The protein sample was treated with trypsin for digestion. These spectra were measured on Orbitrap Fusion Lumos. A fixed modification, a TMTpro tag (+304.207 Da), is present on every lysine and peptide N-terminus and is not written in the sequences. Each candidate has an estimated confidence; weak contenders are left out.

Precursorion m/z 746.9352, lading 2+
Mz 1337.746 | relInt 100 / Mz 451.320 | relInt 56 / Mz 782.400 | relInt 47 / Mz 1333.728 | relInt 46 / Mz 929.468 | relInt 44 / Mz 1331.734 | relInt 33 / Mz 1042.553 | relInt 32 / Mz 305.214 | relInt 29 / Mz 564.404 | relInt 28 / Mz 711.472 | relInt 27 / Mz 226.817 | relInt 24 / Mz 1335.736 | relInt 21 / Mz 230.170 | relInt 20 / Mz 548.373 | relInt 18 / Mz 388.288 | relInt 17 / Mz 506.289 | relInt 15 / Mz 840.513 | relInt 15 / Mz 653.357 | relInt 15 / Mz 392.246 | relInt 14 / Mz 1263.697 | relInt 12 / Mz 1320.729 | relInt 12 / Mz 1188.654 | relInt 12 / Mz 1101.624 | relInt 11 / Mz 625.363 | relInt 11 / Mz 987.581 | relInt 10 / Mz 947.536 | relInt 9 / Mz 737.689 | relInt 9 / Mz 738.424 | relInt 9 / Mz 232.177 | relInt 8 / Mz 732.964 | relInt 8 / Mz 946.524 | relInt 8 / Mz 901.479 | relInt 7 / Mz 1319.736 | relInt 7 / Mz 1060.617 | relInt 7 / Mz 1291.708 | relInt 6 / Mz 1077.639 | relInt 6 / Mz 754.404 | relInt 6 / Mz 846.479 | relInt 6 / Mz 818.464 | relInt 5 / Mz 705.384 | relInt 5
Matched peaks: 451.320 is y1 | 564.404 is y2 | 711.472 is y3 | 840.513 is y4 | 987.581 is y5 | 1101.624 is y6 | 392.246 is b1 | 506.289 is b2 | 653.357 is b3 | 782.400 is b4 | 929.468 is b5 | 1042.553 is b6 | 625.363 is a3 | 754.404 is a4 | 901.479 is a5 | 738.424 is precursor-NH3 2+ | 305.214 is tag ion
ID: SNFEFLK - 0.99
Theoretical neutral mass: 1491.8583 Da
Precursor error: -1.6 ppm
Backbone bonds with an ion: 6 of 6
Neutral mass: 1491.856 Da